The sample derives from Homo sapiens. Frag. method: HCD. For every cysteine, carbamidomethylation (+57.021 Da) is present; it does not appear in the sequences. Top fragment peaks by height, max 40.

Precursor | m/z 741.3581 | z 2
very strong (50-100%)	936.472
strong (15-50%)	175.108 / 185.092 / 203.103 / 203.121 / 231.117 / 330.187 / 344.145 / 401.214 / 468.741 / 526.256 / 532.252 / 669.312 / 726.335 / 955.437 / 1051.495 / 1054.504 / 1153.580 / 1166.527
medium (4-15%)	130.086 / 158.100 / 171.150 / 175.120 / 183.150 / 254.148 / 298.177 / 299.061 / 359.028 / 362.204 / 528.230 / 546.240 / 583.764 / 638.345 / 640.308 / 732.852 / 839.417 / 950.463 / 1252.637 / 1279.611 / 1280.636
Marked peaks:
* 175.120 = y1
* 401.214 = y3
* 532.252 = y4
* 669.312 = y5
* 726.335 = y6
* 839.417 = y7
* 936.472 = y8
* 468.741 = y8²⁺
* 1051.495 = y9
* 526.256 = y9²⁺
* 1166.527 = y10
* 583.764 = y10²⁺
* 1279.611 = y11
* 640.308 = y11²⁺
* 203.103 = b2
* 546.240 = b5
* 950.463 = b9
* 185.092 = b2-H2O
* 298.177 = b3-H2O
* 528.230 = b5-H2O
* 175.108 = a2
* 732.852 = precursor-NH3²⁺
* 344.145 = internal LDD
Candidate peptides:
- TTLDDPLGHMPER 99%
PTMs: none; Formula: C62H100N18O22S; Measured neutral mass: 1480.702 Da; Order taken from the database: P11-E12